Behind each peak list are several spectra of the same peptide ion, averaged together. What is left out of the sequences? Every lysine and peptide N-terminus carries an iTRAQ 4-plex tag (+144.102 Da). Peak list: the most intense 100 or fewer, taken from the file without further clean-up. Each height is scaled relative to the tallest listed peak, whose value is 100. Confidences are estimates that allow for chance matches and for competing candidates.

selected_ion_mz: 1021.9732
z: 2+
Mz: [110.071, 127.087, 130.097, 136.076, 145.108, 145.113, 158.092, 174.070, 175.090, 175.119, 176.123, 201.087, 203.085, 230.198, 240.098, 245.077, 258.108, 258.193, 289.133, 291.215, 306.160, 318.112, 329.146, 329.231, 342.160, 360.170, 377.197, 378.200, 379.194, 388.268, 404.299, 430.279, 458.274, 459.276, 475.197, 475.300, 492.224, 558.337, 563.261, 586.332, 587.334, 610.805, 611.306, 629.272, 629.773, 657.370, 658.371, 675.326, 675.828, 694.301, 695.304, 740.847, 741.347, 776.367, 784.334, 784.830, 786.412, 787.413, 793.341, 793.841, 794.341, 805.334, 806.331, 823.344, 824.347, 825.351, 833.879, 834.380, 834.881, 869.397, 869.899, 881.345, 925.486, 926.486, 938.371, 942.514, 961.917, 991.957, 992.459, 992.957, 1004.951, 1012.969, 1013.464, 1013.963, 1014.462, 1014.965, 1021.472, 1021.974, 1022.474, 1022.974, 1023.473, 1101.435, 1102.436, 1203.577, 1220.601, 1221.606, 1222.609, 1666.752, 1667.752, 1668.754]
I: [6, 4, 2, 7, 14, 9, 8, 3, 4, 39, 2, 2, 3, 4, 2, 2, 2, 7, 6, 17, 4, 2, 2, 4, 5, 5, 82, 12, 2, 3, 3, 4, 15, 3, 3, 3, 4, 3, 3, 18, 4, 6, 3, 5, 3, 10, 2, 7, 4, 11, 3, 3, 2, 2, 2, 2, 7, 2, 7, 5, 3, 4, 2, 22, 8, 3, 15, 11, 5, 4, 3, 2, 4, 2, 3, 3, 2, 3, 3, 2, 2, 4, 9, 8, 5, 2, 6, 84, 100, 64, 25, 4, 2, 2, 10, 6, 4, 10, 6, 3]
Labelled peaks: 1022.474 is precursor^2+ iso1, 1021.974 is precursor^2+, 377.197 is y3, 1022.974 is precursor^2+ iso2, 175.119 is y1, 1023.473 is precursor^2+ iso3, 823.344 is y7, 586.332 is b4, 833.879 is b13^2+, 458.274 is b3, 145.108 is tag ion, 378.200 is y3 iso1, 694.301 is y6, 834.380 is b13^2+ iso1, 1666.752 is b13, 657.370 is b5, 1220.601 is b9, 1013.464 is precursor-NH3^2+, 1013.963 is precursor-NH3^2+ iso1, 158.092 is y1-NH3, 824.347 is y7 iso1, 793.341 is y13^2+, 786.412 is b6, 675.326 is b10^2+, 258.193 is b1, 136.076 is imm. Y, 610.805 is b9^2+, 289.133 is y2-NH3, 1667.752 is b13 iso1, 1221.606 is b9 iso1, 1014.462 is precursor-NH3^2+ iso2, 834.881 is b13^2+ iso2, 793.841 is y13^2+ iso1, 629.272 is y10^2+, 360.170 is y3-NH3, 492.224 is y4, 925.486 is b7-NH3, 805.334 is y7-H2O, 1101.435 is y9, 1222.609 is b9 iso2, 675.828 is b10^2+ iso1, 869.397 is b14^2+, 306.160 is y2, 430.279 is a3, 230.198 is a1, 329.231 is b2, 175.090 is internal MA-CO, 587.334 is b4 iso1, 1012.969 is precursor-H2O^2+, 563.261 is y5, 869.899 is b14^2+ iso1, 203.085 is internal MA, 695.304 is y6 iso1, 938.371 is y8, 1668.754 is b13 iso2, 475.197 is y4-NH3, 558.337 is a4, 942.514 is b7, 825.351 is y7 iso2, 629.773 is y10^2+ iso1, 740.847 is b11^2+, 611.306 is b9^2+ iso1, 794.341 is y13^2+ iso2, 459.276 is b3 iso1, 658.371 is b5 iso1, 258.108 is internal EQ, 787.413 is b6 iso1, 776.367 is b12^2+, 245.077 is internal DE, 1014.965 is precursor-NH3^2+ iso3, 1102.436 is y9 iso1, 176.123 is y1 iso1, 329.146 is internal AEQ, 318.112 is internal MAD, 784.334 is y13-H2O^2+, 784.830 is y13-H2O^2+ iso1, 1203.577 is b9-NH3, 240.098 is internal EQ-H2O, 201.087 is internal AE, 741.347 is b11^2+ iso1, 806.331 is y7-H2O iso1, 926.486 is b7-NH3 iso1
Possible sequences: {"LAEQAERYDEMADAMR": "high"}
Modified residues: only the fixed ones
Elemental formula: C81[13C]3H135N24[15N]O30S2
Theoretical neutral mass: 2041.9319 Da
Bond coverage: 15 of 15
Source protein: 14-3-3 protein I (14-3-3I, C0H4V6)
Protein's organism: Plasmodium falciparum

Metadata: Organism of origin: Plasmodium falciparum. Tandem mass spectra were obtained by HCD.